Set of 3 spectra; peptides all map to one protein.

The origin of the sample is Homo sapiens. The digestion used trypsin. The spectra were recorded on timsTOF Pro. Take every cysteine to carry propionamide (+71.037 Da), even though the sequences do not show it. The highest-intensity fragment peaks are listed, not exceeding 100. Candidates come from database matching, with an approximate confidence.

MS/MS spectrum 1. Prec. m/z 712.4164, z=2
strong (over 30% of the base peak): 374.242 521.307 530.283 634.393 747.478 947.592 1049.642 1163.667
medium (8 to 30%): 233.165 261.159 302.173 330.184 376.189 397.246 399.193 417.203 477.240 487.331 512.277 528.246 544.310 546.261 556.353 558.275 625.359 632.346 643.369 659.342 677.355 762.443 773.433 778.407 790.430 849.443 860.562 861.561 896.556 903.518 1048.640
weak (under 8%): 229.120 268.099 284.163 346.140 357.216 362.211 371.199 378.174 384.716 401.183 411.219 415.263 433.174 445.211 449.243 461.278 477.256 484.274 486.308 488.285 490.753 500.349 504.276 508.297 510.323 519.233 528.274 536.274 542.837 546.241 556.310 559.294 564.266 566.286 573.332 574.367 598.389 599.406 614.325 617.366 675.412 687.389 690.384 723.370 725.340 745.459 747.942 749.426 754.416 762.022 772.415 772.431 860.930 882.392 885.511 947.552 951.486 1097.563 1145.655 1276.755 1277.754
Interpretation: FIDTSIILFLNK
Confidence: 0.99
Peak assignments: {"229.120": "internal ID", "233.165": "a2", "261.159": "b2", "302.173": "internal TSI", "357.216": "y3-NH3", "374.242": "y3", "376.189": "b3", "449.243": "a4", "477.240": "b4", "487.331": "internal IILF", "488.285": "internal LFLN", "504.276": "y4-NH3", "521.307": "y4", "536.274": "a5", "546.261": "b5-H2O", "564.266": "b5", "573.332": "y10-H2O²⁺", "617.366": "y5-NH3", "634.393": "y5", "659.342": "b6-H2O", "677.355": "b6", "747.478": "y6", "762.443": "a7", "772.431": "b7-H2O", "790.430": "b7", "860.562": "y7", "885.511": "b8-H2O", "903.518": "b8", "947.592": "y8", "1048.640": "y9", "1049.642": "y9 13C", "1145.655": "b10-H2O", "1163.667": "b10", "1276.755": "y11", "1277.754": "y11 13C"}

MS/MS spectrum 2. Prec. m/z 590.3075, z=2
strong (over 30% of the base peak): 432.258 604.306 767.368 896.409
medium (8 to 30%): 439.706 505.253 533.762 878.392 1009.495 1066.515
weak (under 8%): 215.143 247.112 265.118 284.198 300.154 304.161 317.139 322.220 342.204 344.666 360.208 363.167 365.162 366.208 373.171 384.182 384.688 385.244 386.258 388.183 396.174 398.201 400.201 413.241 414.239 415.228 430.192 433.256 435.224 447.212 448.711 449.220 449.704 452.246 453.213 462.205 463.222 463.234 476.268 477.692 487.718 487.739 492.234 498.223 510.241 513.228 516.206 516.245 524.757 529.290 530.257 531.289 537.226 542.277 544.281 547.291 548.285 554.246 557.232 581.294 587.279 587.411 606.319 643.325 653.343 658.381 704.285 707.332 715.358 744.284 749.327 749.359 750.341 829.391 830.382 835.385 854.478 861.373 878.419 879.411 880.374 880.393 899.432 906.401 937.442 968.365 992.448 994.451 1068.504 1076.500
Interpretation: LGIEYGDKER
Confidence: 0.99
Peak assignments: {"284.198": "b3", "300.154": "internal GIE", "304.161": "y2", "373.171": "internal DKE", "384.182": "y6²⁺", "385.244": "a4", "413.241": "b4", "414.239": "y3-H2O", "415.228": "y3-NH3", "430.192": "internal GDKE", "432.258": "y3", "439.706": "y7-H2O²⁺", "448.711": "y7²⁺", "463.222": "internal GIEY", "505.253": "y8²⁺", "524.757": "y9-H2O²⁺", "530.257": "y4-NH3", "533.762": "y9²⁺", "547.291": "y4", "581.294": "precursor-H2O²⁺", "587.279": "y5-NH3", "604.306": "y5", "749.359": "y6-H2O", "750.341": "y6-NH3", "767.368": "y6", "878.392": "y7-H2O", "896.409": "y7", "1009.495": "y8", "1066.515": "y9"}

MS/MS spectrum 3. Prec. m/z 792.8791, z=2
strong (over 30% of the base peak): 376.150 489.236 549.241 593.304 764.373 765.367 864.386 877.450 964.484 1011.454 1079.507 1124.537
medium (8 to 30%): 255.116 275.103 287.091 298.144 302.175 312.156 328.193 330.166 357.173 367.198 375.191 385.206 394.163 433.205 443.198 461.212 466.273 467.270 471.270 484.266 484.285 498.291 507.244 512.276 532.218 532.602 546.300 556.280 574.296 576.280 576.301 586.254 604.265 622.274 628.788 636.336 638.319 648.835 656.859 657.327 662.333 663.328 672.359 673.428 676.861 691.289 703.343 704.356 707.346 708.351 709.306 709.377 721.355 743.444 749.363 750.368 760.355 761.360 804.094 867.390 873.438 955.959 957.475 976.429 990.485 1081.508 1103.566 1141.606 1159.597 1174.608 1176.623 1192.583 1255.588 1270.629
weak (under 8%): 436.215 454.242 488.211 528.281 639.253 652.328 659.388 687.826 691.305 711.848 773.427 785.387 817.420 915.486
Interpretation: ESLMLFDSICNNK
Confidence: 0.99
Peak assignments: {"302.175": "a3", "312.156": "b3-H2O", "330.166": "b3", "375.191": "y6²⁺", "443.198": "b4-H2O", "461.212": "b4", "532.218": "y4-NH3", "546.300": "a5", "549.241": "y4", "556.280": "b5-H2O", "574.296": "b5", "662.333": "y5", "703.343": "b6-H2O", "721.355": "b6", "749.363": "y6", "864.386": "y7", "1011.454": "y8", "1124.537": "y9", "1255.588": "y10"}

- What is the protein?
  Guanine nucleotide-binding protein G(o) subunit alpha (GNAO1, P09471).

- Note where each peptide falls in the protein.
  LGIEYGDKER (91-100), ESLMLFDSICNNK (246-258), FIDTSIILFLNK (260-271).

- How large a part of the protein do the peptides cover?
  Coverage by residue: 35 of 354 (10%).